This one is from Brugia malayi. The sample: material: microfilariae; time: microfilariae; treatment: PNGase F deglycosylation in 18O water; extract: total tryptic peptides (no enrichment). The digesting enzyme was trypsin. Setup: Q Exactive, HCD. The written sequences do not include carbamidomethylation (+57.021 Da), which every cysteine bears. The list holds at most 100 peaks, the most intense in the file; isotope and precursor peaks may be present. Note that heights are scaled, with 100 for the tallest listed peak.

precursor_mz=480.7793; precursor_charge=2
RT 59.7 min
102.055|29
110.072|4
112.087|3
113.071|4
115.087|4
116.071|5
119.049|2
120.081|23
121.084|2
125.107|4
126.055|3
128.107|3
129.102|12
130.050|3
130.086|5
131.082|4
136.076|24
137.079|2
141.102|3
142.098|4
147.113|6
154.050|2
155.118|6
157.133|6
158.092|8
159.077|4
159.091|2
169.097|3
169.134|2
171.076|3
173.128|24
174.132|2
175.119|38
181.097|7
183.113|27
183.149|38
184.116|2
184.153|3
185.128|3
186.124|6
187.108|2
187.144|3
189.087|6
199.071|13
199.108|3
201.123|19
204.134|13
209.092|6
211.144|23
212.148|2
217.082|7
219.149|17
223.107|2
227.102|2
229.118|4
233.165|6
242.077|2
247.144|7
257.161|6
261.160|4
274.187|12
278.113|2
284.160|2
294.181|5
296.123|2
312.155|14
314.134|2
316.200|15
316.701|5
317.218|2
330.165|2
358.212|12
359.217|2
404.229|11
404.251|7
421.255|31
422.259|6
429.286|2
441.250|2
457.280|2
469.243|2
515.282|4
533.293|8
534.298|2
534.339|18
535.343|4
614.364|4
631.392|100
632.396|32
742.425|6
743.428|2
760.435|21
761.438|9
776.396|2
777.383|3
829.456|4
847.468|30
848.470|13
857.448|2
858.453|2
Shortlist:
  LSEPIFVR (99%)
Modifications: none
Elemental formula: C45H73N11O12
Calculated monoisotopic mass: 959.5440 Da
Error: +0.0 ppm
Backbone bonds with an ion: 7 of 7
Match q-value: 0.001
Measured neutral mass: 959.544 Da
Stretches of unproven order: none
Fragment annotation: 175.119 y1, 274.187 y2, 421.255 y3, 534.339 y4, 631.392 y5, 316.200 y5^2, 760.435 y6, 847.468 y7, 201.123 b2, 330.165 b3, 158.092 y1-NH3, 257.161 y2-NH3, 404.229 y3-NH3, 614.364 y5-NH3, 742.425 y6-H2O, 829.456 y7-H2O, 183.113 b2-H2O, 312.155 b3-H2O, 173.128 a2, 183.149 int PI-CO, 189.087 int SE-CO, 199.071 int SE-H2O, 199.108 int EP-CO, 209.092 int EP-H2O, 211.144 int PI, 217.082 int SE, 219.149 int FV-CO, 227.102 int EP, 233.165 int IF-CO, 247.144 int FV, 261.160 int IF, 296.123 int SEP-H2O, 314.134 int SEP, 358.212 int PIF, 457.280 int PIFV, 102.055 immonium E, 112.087 immonium R-NH3, 120.081 immonium F, 121.084 immonium F 13C, 174.132 a2 13C, 184.116 b2-H2O 13C, 184.153 int PI-CO 13C, 212.148 int PI 13C, 316.701 y5^2 13C, 359.217 int PIF 13C, 422.259 y3 13C, 535.343 y4 13C, 632.396 y5 13C, 743.428 y6-H2O 13C, 761.438 y6 13C, 848.470 y7 13C